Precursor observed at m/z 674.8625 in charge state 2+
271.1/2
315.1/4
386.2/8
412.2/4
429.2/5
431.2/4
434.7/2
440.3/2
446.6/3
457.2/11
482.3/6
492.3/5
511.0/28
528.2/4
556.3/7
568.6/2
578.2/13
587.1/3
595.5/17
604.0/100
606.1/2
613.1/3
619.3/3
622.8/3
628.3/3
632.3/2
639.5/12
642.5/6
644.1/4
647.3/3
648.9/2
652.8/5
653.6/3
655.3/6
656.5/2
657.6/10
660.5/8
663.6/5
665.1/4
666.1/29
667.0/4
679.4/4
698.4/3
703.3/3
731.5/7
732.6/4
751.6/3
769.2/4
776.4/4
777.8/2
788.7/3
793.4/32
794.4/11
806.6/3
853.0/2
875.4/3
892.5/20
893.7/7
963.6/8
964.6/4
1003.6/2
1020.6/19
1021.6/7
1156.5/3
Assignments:
  431.2 y3 +QKR
  578.2 y4 +F
  679.4 y5 +T
  793.4 y6 +N
  892.5 y7 +V
  963.6 y8 +A
  482.3 y8(2+)
  1020.6 y9 +G
  511.0 y9(2+)
  604.0 y10(2+) +W
  639.5 y11(2+) +A
  386.2 b4
  457.2 b5 +A
  556.3 b6 +V
  776.4 y6-NH3
  875.4 y7-NH3
  1003.6 y9-NH3
  1156.5 b11-H2O
  429.2 a5
  528.2 a6
  666.1 parent-H2O(2+)
  794.4 y6 M+1
  893.7 y7 M+1
  964.6 y8 M+1
  1021.6 y9 M+1
Peptide candidates:
1. AAWGAVNTFQKR, 99%
Modifications: none
Chemical formula: C61H93N19O16
Calculated monoisotopic mass: 1347.7048 Da
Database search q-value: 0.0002
Order not fixed by the main ion series: Q10-R12

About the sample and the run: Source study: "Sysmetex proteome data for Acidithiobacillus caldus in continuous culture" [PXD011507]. In terms of species, the sample is from Acidithiobacillus caldus. Experimental condition: strain: DSM 8584; genome: GCF_000175575.2; setting: axenic continuous culture, 38 °C; medium: Mackintosh basal salt medium with 5 mM potassium tetrathionate, pH 2.0. Cleaved with trypsin. Spectra from LTQ Orbitrap Elite, fragmentation method CID. The fragment scans are low resolution (about ±0.5 m/z).